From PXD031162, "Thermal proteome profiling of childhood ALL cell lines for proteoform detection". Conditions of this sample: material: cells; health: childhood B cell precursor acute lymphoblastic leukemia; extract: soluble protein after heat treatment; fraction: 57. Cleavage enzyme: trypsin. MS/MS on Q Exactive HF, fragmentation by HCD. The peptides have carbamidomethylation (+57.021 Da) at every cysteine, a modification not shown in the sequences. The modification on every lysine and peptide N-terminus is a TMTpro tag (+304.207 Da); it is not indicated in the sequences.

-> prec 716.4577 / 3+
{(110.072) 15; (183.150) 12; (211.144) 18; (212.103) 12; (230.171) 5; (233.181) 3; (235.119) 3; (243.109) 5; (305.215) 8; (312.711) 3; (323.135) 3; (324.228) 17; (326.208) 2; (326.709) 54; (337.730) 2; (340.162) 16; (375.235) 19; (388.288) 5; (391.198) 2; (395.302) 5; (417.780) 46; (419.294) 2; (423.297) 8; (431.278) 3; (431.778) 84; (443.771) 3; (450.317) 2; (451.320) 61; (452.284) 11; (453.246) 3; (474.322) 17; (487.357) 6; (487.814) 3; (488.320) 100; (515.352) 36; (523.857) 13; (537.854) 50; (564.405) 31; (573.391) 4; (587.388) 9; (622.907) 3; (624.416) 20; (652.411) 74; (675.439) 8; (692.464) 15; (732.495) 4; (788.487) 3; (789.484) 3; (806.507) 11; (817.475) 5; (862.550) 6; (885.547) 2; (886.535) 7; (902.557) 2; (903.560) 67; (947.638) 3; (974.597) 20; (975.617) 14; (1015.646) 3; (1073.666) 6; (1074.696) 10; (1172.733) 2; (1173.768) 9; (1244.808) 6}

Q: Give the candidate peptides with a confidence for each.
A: PLHPLLVVAPNQLK (0.99)

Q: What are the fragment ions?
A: 110.072 (immonium H), 183.150 (internal-PL-CO), 211.144 (internal-PL), 212.103 (internal-PN), 235.119 (internal-HP), 243.109 (internal-NQ), 305.215 (whole tag), 324.228 (internal-PLL), 326.709 (b3++), 340.162 (internal-PNQ), 375.235 (b4++), 423.297 (internal-PLLV), 431.778 (b5++), 443.771 (y5-NH3++), 451.320 (y1+), 452.284 (y5++), 453.246 (internal-PNQL), 487.357 (a2+), 488.320 (b6++), 515.352 (b2+), 537.854 (b7++), 564.405 (y2+), 587.388 (b8++), 622.907 (b9++), 624.416 (a3+), 652.411 (b3+), 675.439 (y3-NH3+), 692.464 (y3+), 789.484 (y4-NH3+), 806.507 (y4+), 862.550 (b5+), 886.535 (y5-NH3+), 903.560 (y5+), 974.597 (y6+), 1073.666 (y7+), 1074.696 (b7+), 1172.733 (y8+), 1173.768 (b8+), 1244.808 (b9+)

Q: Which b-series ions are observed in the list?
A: b2, b3, b4, b5, b6, b7, b8 and b9.

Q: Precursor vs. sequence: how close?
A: Theoretical m/z 716.4569; mass error +1.2 ppm.

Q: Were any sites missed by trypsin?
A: The peptide contains none.